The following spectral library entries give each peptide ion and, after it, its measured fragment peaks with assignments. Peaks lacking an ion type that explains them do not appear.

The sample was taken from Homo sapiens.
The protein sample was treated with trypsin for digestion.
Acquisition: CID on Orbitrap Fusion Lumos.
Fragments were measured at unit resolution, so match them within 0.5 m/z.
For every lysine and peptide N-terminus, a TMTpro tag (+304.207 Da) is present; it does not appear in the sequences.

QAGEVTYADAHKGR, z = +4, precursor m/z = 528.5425
(433.13 10) <b1>
(436.60 50) <y5^2+>
(441.80 17) <y9^3+>
(445.67 34) <b6^2+>
(474.80 20) <y10^3+>
(494.13 24) <y6^2+>
(504.13 11) <b2>
(561.20 12) <b3>
(611.13 61) <y8^2+ or b9-H2O^2+>
(661.67 100) <y9^2+>
(690.13 59) <b4>
(691.13 9) <b4 13C>
(711.27 22) <y10^2+>
(789.13 11) <b5>
Assignment confidence: 99%